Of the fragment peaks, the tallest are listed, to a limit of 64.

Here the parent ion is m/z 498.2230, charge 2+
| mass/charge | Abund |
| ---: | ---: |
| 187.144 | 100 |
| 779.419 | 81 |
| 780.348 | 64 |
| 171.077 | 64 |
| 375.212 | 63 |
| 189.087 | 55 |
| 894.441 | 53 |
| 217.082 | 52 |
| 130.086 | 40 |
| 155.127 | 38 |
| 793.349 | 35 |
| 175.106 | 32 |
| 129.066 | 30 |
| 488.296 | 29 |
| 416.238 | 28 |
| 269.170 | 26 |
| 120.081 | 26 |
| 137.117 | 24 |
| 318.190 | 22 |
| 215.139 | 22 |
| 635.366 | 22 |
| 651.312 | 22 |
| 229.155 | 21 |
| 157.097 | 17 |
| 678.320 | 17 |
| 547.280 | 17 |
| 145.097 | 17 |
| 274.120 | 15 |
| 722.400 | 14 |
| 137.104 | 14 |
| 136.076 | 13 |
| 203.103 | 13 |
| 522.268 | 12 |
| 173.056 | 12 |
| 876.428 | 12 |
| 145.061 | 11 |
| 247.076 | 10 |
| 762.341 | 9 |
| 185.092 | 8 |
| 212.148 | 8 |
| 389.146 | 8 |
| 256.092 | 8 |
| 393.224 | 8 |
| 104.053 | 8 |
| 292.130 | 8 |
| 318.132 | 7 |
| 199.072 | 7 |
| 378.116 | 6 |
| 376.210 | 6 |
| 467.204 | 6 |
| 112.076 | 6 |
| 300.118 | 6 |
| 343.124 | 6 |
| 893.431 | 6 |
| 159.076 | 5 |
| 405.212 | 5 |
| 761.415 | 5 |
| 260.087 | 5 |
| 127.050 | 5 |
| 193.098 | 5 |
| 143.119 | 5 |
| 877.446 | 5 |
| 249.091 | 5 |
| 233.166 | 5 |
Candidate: TTDMMFGGK(+8)
Assignment confidence: 0.99
Chemical formula: C35[13C]6H66N8[15N]2O14S2 | Calculated monoisotopic mass: 994.4343 Da | Error: -2.9 ppm | Matched intensity: 23% | Cleavages seen: 7 of 8 | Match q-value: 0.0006 | Order not shown by the fragments: none
Peak identities: {"104.053": "immonium M", "120.081": "immonium F", "137.117": "y1-H2O", "155.127": "y1", "175.106": "a2", "185.092": "b2-H2O", "203.103": "b2", "212.148": "y2", "269.170": "y3", "300.118": "b3-H2O", "318.132": "b3", "378.116": "internal DMM", "416.238": "y4", "547.280": "y5", "678.320": "y6", "793.349": "y7"}

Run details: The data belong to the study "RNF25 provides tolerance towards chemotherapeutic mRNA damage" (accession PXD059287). The sample under study is from Homo sapiens. Experimental condition: strain: HAP1; material: cells; dose: 5 µM; time: 4 hours; extract: diGly (ubiquitin remnant) peptide enrichment. The protease used was trypsin. These are HCD spectra acquired on Q Exactive Plus.